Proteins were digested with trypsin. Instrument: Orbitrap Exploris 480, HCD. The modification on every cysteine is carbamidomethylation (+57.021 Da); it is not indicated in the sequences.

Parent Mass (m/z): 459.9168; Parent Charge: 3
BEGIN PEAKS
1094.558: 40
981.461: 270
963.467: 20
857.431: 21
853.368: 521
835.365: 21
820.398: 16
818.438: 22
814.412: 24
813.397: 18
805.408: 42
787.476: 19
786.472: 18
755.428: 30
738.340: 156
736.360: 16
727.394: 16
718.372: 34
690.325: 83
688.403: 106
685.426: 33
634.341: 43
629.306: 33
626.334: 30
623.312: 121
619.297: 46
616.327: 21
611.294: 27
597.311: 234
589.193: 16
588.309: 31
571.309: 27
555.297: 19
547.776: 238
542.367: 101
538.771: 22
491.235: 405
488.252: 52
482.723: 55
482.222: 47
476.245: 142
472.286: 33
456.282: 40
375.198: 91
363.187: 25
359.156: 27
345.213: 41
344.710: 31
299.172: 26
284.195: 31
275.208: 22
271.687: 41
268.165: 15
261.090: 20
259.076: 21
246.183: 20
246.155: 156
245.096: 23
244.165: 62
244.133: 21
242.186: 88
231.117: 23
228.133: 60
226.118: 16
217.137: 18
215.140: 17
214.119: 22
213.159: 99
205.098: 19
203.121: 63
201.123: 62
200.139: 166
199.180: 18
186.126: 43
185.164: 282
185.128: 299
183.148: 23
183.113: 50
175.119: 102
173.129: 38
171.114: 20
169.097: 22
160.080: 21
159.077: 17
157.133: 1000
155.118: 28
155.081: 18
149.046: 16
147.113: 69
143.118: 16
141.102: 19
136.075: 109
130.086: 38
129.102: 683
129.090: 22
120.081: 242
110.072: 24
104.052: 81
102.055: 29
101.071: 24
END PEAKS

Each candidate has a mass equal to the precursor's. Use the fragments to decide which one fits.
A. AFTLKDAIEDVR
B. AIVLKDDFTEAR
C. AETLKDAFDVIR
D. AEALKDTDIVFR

Best fit: B
Matched b and y fragment ions: 1 for A, 14 for B, 1 for C and 1 for D.

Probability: 99%
Annotated peaks:
102.055	imm E
120.081	imm F
157.133	a2
175.119	y1
185.128	b2
185.164	int. IV-CO
213.159	int. IV
242.186	int. LK
246.155	y2
284.195	b3
359.156	int. KDD
375.198	y3
456.282	int. VLKD
476.245	y4
482.723	y8-NH3^2+
491.235	y8^2+
538.771	y9-H2O^2+
547.776	y9^2+
588.309	y10-H2O^2+
597.311	y10^2+
623.312	y5
738.340	y6
755.428	b7
853.368	y7
981.461	y8